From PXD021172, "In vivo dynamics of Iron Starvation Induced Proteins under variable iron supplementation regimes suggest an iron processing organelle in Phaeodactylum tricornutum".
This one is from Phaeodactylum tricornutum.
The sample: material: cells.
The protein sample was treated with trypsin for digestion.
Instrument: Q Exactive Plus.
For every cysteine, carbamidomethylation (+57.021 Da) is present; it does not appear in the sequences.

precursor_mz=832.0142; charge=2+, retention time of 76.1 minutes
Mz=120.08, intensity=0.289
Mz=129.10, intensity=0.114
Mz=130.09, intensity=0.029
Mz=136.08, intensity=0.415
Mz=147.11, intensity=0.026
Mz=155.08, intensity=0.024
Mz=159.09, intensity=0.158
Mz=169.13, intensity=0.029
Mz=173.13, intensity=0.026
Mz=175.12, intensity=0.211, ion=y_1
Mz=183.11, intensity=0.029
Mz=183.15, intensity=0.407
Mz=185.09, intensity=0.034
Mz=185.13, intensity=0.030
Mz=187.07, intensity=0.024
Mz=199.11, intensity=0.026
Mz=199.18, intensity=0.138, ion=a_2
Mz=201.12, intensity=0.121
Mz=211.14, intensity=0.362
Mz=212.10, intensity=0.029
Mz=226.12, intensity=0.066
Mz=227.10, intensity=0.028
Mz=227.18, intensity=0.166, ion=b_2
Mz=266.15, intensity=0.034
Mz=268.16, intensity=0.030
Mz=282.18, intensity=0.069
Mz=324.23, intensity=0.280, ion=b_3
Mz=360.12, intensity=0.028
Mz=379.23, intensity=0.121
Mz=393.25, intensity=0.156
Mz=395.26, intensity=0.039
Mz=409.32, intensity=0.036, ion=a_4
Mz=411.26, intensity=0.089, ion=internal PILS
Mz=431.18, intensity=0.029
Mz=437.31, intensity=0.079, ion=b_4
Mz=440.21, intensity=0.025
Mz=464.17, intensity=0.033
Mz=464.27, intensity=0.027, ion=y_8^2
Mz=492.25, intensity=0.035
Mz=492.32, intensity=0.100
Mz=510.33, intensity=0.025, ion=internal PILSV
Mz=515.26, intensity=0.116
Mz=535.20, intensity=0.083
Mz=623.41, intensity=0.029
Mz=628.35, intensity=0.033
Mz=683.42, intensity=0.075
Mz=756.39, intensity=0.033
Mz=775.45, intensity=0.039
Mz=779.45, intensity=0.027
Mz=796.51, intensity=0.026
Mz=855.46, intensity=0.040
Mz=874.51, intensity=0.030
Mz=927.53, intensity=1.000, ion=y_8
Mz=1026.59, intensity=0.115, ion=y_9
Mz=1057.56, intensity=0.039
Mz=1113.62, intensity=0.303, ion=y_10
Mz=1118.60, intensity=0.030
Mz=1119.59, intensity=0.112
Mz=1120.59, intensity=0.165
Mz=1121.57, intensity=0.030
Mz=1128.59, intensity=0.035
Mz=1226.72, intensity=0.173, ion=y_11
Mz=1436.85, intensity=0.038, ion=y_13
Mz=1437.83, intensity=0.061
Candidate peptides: {"ILPILSVPSEIVQVR": "99%"}
Modified residues: none
Elemental formula: C77H135N19O21
Calculated monoisotopic mass: 1662.0080 Da
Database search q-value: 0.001
Measured neutral mass: 1662.014 Da